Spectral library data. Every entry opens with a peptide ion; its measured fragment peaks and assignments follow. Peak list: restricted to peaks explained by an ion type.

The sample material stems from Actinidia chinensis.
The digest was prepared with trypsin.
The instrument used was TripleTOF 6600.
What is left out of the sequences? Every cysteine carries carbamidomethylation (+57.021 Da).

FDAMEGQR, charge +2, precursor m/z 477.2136
120.080 204 F immonium
175.118 58 y_1
263.104 525 b_2
334.137 117 b_3
360.196 291 y_3
489.238 467 y_4
620.279 499 y_5
691.319 999 y_6
806.346 352 y_7
ID confidence: 90%

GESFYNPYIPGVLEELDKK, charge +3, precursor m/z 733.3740
120.081 85 F immonium
136.075 71 Y immonium
187.072 191 b_2
207.111 64 int(SF-CO)
212.104 28 int(NP)
235.107 50 int(SF)
256.097 43 b_3-H2O
274.101 100 b_3
275.210 50 y_2
278.116 43 int(YN)
374.206 64 int(PYI)
393.180 29 a_4
403.160 78 b_4-H2O
421.173 35 b_4
538.227 43 int(YNPY)
556.244 36 a_5
584.240 43 b_5
680.261 29 b_6-H2O
681.257 50 b_6-NH3
727.699 50 prec-NH3 3+
761.390 57 y_6
874.488 36 y_7
889.470 74 y_15 2+
940.390 28 b_8-H2O
1006.536 35 y_17 2+
1127.627 999 y_10
1240.720 41 y_11
1500.835 345 y_13
1614.882 85 y_14
ID confidence: 99%

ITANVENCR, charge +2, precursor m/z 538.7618
187.144 304 a_2
215.137 391 b_2
431.695 130 y_7 2+
449.191 260 y_3
499.284 174 b_5
578.228 477 y_4
677.292 174 y_5
791.352 434 y_6
862.384 999 y_7
945.423 130 y_8-H2O
963.441 437 y_8
ID confidence: 99%

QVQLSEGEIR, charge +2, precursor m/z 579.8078
175.119 34 y_1
200.141 92 a_2
228.136 101 b_2
288.205 84 y_2
338.186 50 b_3-H2O
339.166 342 b_3-NH3
356.197 34 b_3
452.256 42 b_4-NH3
456.251 25 y_4-H2O
466.253 59 y_8 2+
469.270 34 b_4
474.263 126 y_4
570.803 999 prec-H2O 2+
603.313 112 y_5
690.341 710 y_6
803.432 301 y_7
853.413 17 b_8-H2O
854.394 25 b_8-NH3
913.461 34 y_8-H2O
914.463 59 y_8-NH3
931.485 552 y_8
ID confidence: 99%

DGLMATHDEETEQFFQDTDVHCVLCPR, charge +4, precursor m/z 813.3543
120.080 349 F immonium
258.144 103 a_3
272.171 136 y_2
286.142 243 b_3
432.204 142 y_3
520.769 76 y_8 2+
545.284 106 y_4
591.742 121 b_11-H2O 2+
644.357 61 y_5
656.266 121 b_12-H2O 2+
665.269 73 b_12 2+
729.297 71 b_13 2+
741.341 76 y_12-H2O 2+
804.394 304 y_6
941.442 259 y_7
952.440 91 y_15-H2O 2+
970.398 136 b_9
1025.974 76 y_16 2+
1040.511 182 y_8
1099.432 365 b_10
1155.531 91 y_9
1182.471 121 b_11-H2O
1200.488 227 b_11
1311.521 106 b_12-H2O
1329.536 321 b_12
1371.611 157 y_11
1457.589 137 b_13
1482.649 91 y_12-NH3
1499.663 121 y_12
1646.739 999 y_13
1793.807 288 y_14
1921.880 218 y_15
ID confidence: 99%